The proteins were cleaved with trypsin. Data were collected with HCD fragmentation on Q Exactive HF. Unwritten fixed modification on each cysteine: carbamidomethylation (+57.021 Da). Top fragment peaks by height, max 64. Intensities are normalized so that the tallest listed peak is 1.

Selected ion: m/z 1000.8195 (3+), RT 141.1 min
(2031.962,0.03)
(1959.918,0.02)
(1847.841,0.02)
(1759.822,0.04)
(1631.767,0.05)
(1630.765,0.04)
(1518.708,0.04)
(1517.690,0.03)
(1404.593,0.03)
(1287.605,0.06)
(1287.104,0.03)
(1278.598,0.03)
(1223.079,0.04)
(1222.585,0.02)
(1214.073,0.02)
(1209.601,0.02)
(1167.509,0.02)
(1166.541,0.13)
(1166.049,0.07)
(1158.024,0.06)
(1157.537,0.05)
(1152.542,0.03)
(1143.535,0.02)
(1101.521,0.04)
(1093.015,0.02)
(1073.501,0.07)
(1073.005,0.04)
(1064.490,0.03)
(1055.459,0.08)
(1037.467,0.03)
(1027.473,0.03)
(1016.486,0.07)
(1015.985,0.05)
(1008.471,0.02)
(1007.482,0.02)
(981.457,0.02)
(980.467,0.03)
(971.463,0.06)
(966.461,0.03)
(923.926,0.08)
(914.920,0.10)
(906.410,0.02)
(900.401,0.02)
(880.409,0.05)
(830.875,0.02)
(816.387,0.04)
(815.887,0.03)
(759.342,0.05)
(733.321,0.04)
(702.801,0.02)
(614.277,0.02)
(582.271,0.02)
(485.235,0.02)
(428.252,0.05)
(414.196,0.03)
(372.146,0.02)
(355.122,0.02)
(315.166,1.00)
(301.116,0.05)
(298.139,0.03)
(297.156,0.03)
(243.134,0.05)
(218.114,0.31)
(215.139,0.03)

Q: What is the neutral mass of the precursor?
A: 2999.437 Da, found by subtracting 1.00728 from the m/z and multiplying the difference by 3.

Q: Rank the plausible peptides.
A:
- SVGCTIDGQHPHDIIESIANGEIEIPAQ - 99%

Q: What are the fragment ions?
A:
315.166,y3
218.114,y2
914.920,b17-18^2
1055.459,b10
923.926,b17^2
1016.486,b19^2 isotope
1166.049,b22^2
1073.501,b20^2 isotope
1287.605,b24^2 isotope
971.463,b18-18^2
880.409,b16^2
1157.537,b22-17^2
428.252,y4
301.116,DGQ internal
243.134,IE internal
1631.767,b15 isotope
1015.985,b19^2
759.342,b14^2
1101.521,b21^2
1073.005,b20^2
1630.765,b15
1759.822,b16
733.321,b7
1223.079,b23^2 isotope
816.387,b15^2 isotope
1404.593,b13
815.887,b15^2
980.467,b18^2
414.196,IDGQ internal
1517.690,b14
215.139,TI internal
297.156,y3-18
298.139,y3-17
1278.598,b24-17^2
1287.104,b24^2
1064.490,b20-17^2
702.801,b13^2
1959.918,b18
1093.015,b21-17^2
1007.482,b19-17^2
1222.585,b23^2
1214.073,b23-17^2

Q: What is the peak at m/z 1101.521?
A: Assignment for m/z 1101.521: b21^2, i.e. the first 21 residues (SVGCTIDGQHPHDIIESIANG), charge 2+.

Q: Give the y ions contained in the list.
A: y2, y3 and y4.

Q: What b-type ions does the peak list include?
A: b7, b10, b13, b14, b15, b16, b17, b18, b19, b20, b21, b22, b23 and b24.

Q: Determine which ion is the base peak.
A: Ion y3 is the peak at m/z 315.166: the last 3 residues (PAQ), charge 1+.